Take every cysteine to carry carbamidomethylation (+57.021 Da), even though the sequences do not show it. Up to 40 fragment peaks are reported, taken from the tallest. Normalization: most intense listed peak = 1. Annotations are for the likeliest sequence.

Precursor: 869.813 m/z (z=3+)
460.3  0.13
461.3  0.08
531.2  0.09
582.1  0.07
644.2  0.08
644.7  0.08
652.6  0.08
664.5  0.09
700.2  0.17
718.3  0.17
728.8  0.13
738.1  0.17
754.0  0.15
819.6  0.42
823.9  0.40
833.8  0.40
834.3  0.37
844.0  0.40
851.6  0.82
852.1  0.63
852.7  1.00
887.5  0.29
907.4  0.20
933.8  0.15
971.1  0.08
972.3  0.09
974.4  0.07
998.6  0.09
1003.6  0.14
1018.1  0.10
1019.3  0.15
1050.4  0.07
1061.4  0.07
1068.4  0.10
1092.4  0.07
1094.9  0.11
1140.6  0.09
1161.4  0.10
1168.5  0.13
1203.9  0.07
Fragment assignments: 460.3 is y5 | 531.2 is y6 | 652.6 is b12-H2O 2+ | 852.7 is b16-H2O 2+
Hits:
- AAIYLTAVLEYLTAEVLELAGNAAK - low
Neutral mass: 2606.417 Da

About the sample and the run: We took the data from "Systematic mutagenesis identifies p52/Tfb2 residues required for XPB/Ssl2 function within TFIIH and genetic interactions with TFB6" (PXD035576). Sample source (organism): Saccharomyces cerevisiae. Recorded for this sample: material: Rad3-protein A immunoprecipitate (TFIIH) from whole-cell extract; medium: CSM minus leucine; extract: IgG pull-down, TEV elution, trypsin digest. enzyme=trypsin. Spectra were acquired on Orbitrap Eclipse. Fragment m/z values are accurate only to about 0.5.